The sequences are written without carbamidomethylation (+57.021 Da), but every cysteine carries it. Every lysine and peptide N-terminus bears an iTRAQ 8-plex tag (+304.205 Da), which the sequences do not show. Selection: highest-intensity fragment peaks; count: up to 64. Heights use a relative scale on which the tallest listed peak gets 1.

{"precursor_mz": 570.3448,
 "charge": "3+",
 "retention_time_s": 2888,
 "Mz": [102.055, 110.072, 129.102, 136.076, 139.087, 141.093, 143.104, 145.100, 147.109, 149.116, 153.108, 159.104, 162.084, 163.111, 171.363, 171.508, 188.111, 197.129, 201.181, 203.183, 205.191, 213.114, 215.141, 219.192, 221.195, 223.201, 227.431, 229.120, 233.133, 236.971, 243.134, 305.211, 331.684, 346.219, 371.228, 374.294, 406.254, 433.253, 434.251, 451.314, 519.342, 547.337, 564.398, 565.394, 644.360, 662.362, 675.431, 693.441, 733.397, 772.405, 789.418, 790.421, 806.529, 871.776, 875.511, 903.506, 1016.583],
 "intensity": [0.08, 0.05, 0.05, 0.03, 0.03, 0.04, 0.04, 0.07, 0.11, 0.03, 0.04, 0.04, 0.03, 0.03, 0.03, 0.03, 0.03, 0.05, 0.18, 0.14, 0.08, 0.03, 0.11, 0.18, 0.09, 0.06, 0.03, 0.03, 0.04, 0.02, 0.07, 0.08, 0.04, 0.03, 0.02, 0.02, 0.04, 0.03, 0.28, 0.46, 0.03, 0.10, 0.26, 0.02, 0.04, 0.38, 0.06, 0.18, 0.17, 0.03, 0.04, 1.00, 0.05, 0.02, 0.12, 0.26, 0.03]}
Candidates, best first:
- ELDAGIIELK (firm)
Mods: only the fixed ones
Calculated mass: 1708.0232 Da
Mass error: -6.2 ppm
Explained intensity: 66%
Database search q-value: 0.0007
Order not fixed by the main ion series: none
Peak labels: 790.421 is b5, 451.314 is y1, 662.362 is b3, 434.251 is b1, 903.506 is b6, 564.398 is y2, 693.441 is y3, 733.397 is b4, 875.511 is a6, 547.337 is b2, 102.055 is immonium E, 305.211 is intact tag, 243.134 is int(IE), 675.431 is y3-H2O, 806.529 is y4, 406.254 is a1, 644.360 is b3-H2O, 519.342 is a2, 772.405 is b5-H2O, 1016.583 is b7

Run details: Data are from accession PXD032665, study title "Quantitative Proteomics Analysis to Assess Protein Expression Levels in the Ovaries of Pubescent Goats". The sample comes from Capra hircus. Conditions of this sample: strain: Anhui white goat; material: ovary; itraq mix: prepubertal and pubertal ovaries. Proteins were cut into peptides with trypsin. Which instrument? Q Exactive HF.